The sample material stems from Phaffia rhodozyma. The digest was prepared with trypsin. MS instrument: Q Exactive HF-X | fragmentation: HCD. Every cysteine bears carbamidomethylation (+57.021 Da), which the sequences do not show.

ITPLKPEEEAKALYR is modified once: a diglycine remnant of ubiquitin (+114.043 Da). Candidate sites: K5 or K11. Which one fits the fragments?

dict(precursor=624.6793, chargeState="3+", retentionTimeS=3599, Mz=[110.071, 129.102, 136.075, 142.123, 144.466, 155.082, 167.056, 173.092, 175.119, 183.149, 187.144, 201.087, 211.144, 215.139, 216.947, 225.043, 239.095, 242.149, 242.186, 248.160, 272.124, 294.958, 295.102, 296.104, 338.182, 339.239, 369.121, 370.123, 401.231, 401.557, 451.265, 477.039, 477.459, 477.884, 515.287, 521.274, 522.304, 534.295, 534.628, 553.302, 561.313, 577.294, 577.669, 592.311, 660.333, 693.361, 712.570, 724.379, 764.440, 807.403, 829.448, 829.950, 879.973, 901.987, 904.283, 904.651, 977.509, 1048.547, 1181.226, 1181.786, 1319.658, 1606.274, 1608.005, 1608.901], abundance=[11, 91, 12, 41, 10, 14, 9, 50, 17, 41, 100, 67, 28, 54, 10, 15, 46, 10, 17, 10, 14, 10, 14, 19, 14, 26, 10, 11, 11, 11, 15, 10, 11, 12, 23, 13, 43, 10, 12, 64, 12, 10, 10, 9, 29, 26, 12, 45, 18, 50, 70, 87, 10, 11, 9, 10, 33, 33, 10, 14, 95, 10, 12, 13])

The site is K11: ITPLKPEEEAK[+114.0429]ALYR. K11 fits y_10^2 at 660.333, y_5 at 764.440 and y_10 at 1319.658; the alternative, K5, fails to.

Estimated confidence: 0.99
Peak identities:
- 136.075: Y immonium
- 175.119: y_1
- 187.144: a_2
- 215.139: b_2
- 338.182: y_2
- 339.239: PLK internal
- 451.265: y_3
- 522.304: y_4
- 553.302: y_13^3
- 660.333: y_10^2
- 724.379: y_11^2
- 764.440: y_5
- 829.448: y_13^2
- 829.950: y_13^2 iso1
- 879.973: y_14^2
- 1319.658: y_10